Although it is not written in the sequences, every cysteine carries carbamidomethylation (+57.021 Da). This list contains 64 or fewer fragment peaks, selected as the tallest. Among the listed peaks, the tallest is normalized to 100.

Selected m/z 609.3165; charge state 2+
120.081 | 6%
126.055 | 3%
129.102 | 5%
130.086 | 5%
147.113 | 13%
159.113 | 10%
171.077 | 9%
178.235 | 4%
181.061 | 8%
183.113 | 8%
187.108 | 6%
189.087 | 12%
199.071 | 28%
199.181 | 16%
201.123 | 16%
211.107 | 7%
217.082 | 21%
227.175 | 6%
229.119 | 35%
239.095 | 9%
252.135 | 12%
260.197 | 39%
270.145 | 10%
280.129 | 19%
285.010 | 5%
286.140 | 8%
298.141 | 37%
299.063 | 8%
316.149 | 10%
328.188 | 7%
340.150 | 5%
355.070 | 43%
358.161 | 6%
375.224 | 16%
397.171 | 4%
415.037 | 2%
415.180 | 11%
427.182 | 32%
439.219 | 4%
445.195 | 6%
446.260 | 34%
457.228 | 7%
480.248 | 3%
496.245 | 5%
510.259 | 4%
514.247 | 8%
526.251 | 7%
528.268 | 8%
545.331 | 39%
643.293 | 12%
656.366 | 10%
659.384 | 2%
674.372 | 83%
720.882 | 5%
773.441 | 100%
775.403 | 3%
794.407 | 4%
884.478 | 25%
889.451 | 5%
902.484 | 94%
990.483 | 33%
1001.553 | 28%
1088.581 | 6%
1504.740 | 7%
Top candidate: ESVEVEVADIK
ID confidence: 0.99
Molecular formula: C52H88N12O21
Monoisotopic mass: 1216.6187 Da
Precursor mass error: -0.2 ppm
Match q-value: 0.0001
Protein: Claspin-like (LOC113498472, A0A7E5W171)
Location: 2139-2149
Taxon: Trichoplusia ni
Residues whose order the peaks leave open: none
Fragment annotation:
120.081 | 6% [?]
126.055 | 3% [?]
129.102 | 5% [y(1)-H2O]
130.086 | 5% [y(1)-NH3]
147.113 | 13% [y(1)]
159.113 | 10% [SV-CO internal]
171.077 | 9% [?]
178.235 | 4% [?]
181.061 | 8% [?]
183.113 | 8% [?]
187.108 | 6% [SV internal]
189.087 | 12% [a(2)]
199.071 | 28% [b(2)-H2O]
199.181 | 16% [?]
201.123 | 16% [VE-CO internal]
211.107 | 7% [VE-H2O internal]
217.082 | 21% [b(2)]
227.175 | 6% [?]
229.119 | 35% [VE internal]
239.095 | 9% [?]
252.135 | 12% [?]
260.197 | 39% [y(2)]
270.145 | 10% [?]
280.129 | 19% [?]
285.010 | 5% [?]
286.140 | 8% [VAD internal]
298.141 | 37% [b(3)-H2O]
299.063 | 8% [?]
316.149 | 10% [b(3)]
328.188 | 7% [VEV internal]
340.150 | 5% [EVE-H2O internal]
355.070 | 43% [?]
358.161 | 6% [EVE internal]
375.224 | 16% [y(3)]
397.171 | 4% [?]
415.037 | 2% [?]
415.180 | 11% [EVAD internal]
427.182 | 32% [b(4)-H2O]
439.219 | 4% [?]
445.195 | 6% [b(4)]
446.260 | 34% [y(4)]
457.228 | 7% [VEVE internal]
480.248 | 3% [?]
496.245 | 5% [?]
510.259 | 4% [?]
514.247 | 8% [?]
526.251 | 7% [b(5)-H2O]
528.268 | 8% [?]
545.331 | 39% [y(5)]
643.293 | 12% [?]
656.366 | 10% [y(6)-H2O]
659.384 | 2% [?]
674.372 | 83% [y(6)]
720.882 | 5% [?]
773.441 | 100% [y(7)]
775.403 | 3% [?]
794.407 | 4% [?]
884.478 | 25% [y(8)-H2O]
889.451 | 5% [?]
902.484 | 94% [y(8)]
990.483 | 33% [?]
1001.553 | 28% [y(9)]
1088.581 | 6% [y(10)]
1504.740 | 7% [?]

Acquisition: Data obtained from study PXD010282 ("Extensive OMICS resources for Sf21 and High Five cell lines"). The study covers Spodoptera frugiperda and Trichoplusia ni. The sample: strain: High Five; material: cells; extract: tryptic peptides, high pH reversed-phase prefractionated; method: MaxQuant Andromeda peak list, HCD FTMS. Digested with trypsin. Processing: isotope clusters collapsed and converted to charge 1; other peaks left as measured.